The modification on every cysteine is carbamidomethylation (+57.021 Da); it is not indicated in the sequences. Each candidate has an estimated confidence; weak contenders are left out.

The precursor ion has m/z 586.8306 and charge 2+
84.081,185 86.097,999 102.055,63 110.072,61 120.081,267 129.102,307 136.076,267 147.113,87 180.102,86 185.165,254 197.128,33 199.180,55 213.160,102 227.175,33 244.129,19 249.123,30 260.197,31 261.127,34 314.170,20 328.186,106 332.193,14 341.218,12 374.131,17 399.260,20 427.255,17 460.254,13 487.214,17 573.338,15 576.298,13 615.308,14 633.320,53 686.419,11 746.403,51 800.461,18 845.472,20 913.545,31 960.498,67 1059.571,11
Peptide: IVN(deam)VLGSDGKLG, probability 0.99
Molecular formula: C51H89N13O18
Monoisotopic mass: 1171.6449 Da
Mass error: +1.5 ppm
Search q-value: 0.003
Order not fixed by the main ion series: S7-G12
Marked peaks:
84.081,185[immonium K-NH3] 86.097,999[immonium L/I] 102.055,63[unknown] 110.072,61[unknown] 120.081,267[unknown] 129.102,307[unknown] 136.076,267[unknown] 147.113,87[unknown] 180.102,86[unknown] 185.165,254[a2] 197.128,33[unknown] 199.180,55[unknown] 213.160,102[b2] 227.175,33[unknown] 244.129,19[unknown] 249.123,30[unknown] 260.197,31[unknown] 261.127,34[unknown] 314.170,20[internal VN(deam)V] 328.186,106[b3] 332.193,14[unknown] 341.218,12[unknown] 374.131,17[unknown] 399.260,20[a4] 427.255,17[b4] 460.254,13[unknown] 487.214,17[unknown] 573.338,15[unknown] 576.298,13[y6] 615.308,14[y7-H2O] 633.320,53[y7] 686.419,11[unknown] 746.403,51[y8] 800.461,18[unknown] 845.472,20[y9] 913.545,31[unknown] 960.498,67[y10] 1059.571,11[y11]

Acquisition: Digestion of the proteins employed trypsin. The experiment used Q Exactive HF as its mass spectrometer.